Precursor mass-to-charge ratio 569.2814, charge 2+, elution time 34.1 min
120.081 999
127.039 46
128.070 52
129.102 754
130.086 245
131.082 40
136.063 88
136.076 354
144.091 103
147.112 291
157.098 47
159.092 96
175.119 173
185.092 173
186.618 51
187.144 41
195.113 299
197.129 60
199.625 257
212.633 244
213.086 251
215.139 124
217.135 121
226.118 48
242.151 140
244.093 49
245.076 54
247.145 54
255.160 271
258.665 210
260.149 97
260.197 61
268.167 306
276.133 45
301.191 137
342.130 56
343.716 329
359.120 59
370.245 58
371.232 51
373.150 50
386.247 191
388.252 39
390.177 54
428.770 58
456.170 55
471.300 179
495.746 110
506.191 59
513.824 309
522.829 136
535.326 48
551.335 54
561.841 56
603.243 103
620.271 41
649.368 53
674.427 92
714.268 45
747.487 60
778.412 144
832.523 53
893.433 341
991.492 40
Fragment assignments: y(1) +K 147.11; y(2) +L 260.20; y(3) +Q 388.25; y(4) +F 535.33; y(4)^2 268.17; y(5) +N 649.37; y(6) +E 778.41; y(7) +D 893.43; y(8)^2 +P 495.75; b(5) 603.24; y(1)-18 129.10; y(1)-17 130.09; y(3)-18 370.25; y(3)-17 371.23; a(2) 217.14; internal PDE 342.13; internal DEN 359.12; internal NFQ 390.18; internal PDEN 456.17; internal DENF 506.19; imm F 120.08
Possible peptides:
  FPDENFQLK, 0.99
Theoretical neutral mass: 1136.5502 Da | Precursor mass error: -1.7 ppm | Explained intensity: 43% | Backbone bonds with an ion: 8 of 8 | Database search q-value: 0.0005 | Protein: Peptidyl-prolyl cis-trans isomerase (AFUA_3G07430, Q4WWX5) | Protein positions: 82-90 | Observed mass: 1136.548 Da | Residues the ladder does not order: none

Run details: The digest was prepared with trypsin. The fragmentation method was HCD, and the measurements were made on Q Exactive.